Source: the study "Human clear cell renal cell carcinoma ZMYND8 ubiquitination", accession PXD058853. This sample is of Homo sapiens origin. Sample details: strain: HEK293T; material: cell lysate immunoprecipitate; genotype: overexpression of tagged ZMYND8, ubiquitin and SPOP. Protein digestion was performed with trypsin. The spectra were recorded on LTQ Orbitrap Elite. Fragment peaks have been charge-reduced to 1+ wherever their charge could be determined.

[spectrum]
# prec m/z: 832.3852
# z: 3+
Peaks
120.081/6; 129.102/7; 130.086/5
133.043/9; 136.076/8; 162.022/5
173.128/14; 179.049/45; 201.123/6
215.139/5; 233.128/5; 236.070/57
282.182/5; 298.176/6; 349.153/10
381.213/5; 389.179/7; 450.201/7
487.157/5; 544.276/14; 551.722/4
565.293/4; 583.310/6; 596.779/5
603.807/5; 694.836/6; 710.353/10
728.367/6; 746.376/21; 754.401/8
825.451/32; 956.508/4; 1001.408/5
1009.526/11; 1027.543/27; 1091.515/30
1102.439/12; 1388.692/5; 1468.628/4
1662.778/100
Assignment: TTPPSVYPLAPGC[Carbamidomethyl]GDTTGSSVTLGC[Carbamidomethyl]
Posterior probability: 0.90
Other contenders: -
PTMs: carbamidomethylation on C13 and carbamidomethylation on C25
Chemical formula: C105H167N27O39S2
Calculated monoisotopic mass: 2494.1356 Da
Backbone bonds with an ion: 8 of 24
Specificity: one end was not made by the enzyme
Ion assignments:
133.043  immonium C(cam)
136.076  immonium Y
179.049  y1
236.070  y2
282.182  int. PLA
349.153  y3
381.213  int. PPSV
450.201  y4
487.157  int. PGC[Carbamidomethyl]GD
544.276  int. PPSVY
565.293  b6-H2O
583.310  b6
728.367  b7-H2O
746.376  b7
956.508  b9
1009.526  b10-H2O
1027.543  b10